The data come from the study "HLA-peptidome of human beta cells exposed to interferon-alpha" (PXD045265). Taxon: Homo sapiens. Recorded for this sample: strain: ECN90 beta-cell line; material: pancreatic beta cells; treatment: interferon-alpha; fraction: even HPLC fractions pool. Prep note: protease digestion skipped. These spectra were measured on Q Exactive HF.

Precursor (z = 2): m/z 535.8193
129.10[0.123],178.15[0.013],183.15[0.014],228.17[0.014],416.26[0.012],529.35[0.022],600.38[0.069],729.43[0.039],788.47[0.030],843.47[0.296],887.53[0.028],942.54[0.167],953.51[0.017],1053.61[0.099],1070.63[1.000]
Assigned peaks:
416.26 → y3 +LQR
529.35 → y4 +L
600.38 → y5 +A
729.43 → y6 +E
843.47 → y7 +N
942.54 → y8 +V
228.17 → b2 +KV
1070.63 → prec
Sequences that fit: {"KVNEALLQR": "99%"}
Mods: none
Chemical formula: C46H83N15O14
Explained intensity: 83%
Protein match: Aromatic-L-amino-acid decarboxylase (DDC, P20711)
Protein's organism: Homo sapiens
Residues whose order the peaks leave open: L7-R9